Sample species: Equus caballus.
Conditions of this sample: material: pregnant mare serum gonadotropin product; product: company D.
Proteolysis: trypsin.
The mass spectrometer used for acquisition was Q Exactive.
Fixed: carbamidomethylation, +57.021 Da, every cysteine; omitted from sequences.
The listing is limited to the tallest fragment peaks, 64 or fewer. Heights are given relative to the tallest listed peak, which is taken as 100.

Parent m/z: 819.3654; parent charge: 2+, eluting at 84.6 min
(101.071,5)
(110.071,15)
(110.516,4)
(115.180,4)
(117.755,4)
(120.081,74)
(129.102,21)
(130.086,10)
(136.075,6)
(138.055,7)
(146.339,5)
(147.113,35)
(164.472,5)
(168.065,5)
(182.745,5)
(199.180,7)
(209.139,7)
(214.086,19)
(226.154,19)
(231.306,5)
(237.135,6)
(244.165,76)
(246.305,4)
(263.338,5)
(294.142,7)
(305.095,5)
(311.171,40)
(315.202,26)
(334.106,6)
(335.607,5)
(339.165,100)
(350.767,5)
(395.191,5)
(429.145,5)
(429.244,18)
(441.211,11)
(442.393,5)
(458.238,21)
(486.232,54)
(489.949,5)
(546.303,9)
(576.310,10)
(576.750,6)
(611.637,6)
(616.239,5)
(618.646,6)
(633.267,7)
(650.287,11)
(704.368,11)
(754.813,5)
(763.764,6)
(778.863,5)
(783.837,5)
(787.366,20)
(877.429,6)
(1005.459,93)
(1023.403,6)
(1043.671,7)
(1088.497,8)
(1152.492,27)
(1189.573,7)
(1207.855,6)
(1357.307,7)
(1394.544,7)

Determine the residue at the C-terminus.
K, that is, lysine.

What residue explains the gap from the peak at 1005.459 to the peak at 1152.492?
The gap amounts to 147.033; the matching residue is methionine (M) with oxidation at residue mass 147.035.

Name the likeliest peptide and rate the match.
[Gln->pyro-Glu]-QNLFM[Oxidation]GEDQFNAPK [firm]

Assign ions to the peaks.
* 101.071 = imm. Q
* 120.081 = imm. F
* 129.102 = y1-H2O
* 130.086 = y1-NH3
* 147.113 = y1
* 226.154 = y2-H2O
* 244.165 = y2
* 311.171 = a3
* 315.202 = y3
* 334.106 = int(M[Oxidation]GE)
* 339.165 = b3
* 429.244 = y4
* 458.238 = a4
* 486.232 = b4
* 576.310 = y5
* 576.750 = y10^2
* 616.239 = b5-NH3
* 633.267 = b5
* 650.287 = y11^2
* 704.368 = y6
* 787.366 = p-CH4SO^2
* 1005.459 = y9
* 1088.497 = y10-CH4SO
* 1152.492 = y10